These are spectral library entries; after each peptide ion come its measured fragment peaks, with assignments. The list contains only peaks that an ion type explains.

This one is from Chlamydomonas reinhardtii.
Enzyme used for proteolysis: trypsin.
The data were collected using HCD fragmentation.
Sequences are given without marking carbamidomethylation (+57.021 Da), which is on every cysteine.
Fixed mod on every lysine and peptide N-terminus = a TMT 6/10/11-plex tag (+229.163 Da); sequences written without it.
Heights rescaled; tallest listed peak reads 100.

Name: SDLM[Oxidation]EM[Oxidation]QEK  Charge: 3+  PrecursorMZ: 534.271
230.169 (60%) whole tag
376.275 (87%) y1
432.228 (83%) b2
487.306 (14%) y2-H2O
505.317 (54%) y2
545.312 (100%) b3
616.349 (53%) y3-NH3
628.349 (25%) b4-CH4SO
633.376 (38%) y3
692.346 (31%) b4
757.390 (19%) b5-CH4SO
821.388 (21%) b5
How sure: 0.99

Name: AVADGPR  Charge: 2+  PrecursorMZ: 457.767
112.087 (4%) R-NH3 immonium
155.081 (3%) internal-GP
158.092 (6%) y1-NH3
175.119 (25%) y1
230.170 (17%) whole tag
255.145 (10%) y2-NH3
272.171 (3%) y2
273.212 (8%) a1
301.206 (17%) b1
311.182 (2%) y3-H2O
312.166 (11%) y3-NH3
329.192 (100%) y3
372.280 (4%) a2
400.275 (16%) b2
427.192 (2%) y4-NH3
443.316 (2%) a3
448.761 (2%) parent-H2O^2
471.311 (12%) b3
515.256 (2%) y5
586.338 (59%) b4
614.324 (3%) y6
625.350 (3%) b5-H2O
643.360 (16%) b5
How sure: 0.99

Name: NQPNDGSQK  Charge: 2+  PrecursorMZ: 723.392
230.169 (100%) whole tag
316.217 (16%) a1
344.212 (67%) b1
376.274 (33%) y1
444.275 (50%) a2
472.270 (80%) b2
504.333 (11%) y2
542.780 (5%) y8-H2O^2
591.366 (9%) y3
648.386 (93%) y4
714.377 (4%) parent-H2O^2
714.875 (52%) parent-NH3^2
763.411 (12%) y5
781.366 (10%) b5-NH3
798.392 (63%) b5
877.454 (5%) y6
974.507 (91%) y7
1070.505 (4%) b8
1085.542 (10%) y8-NH3
How sure: 0.99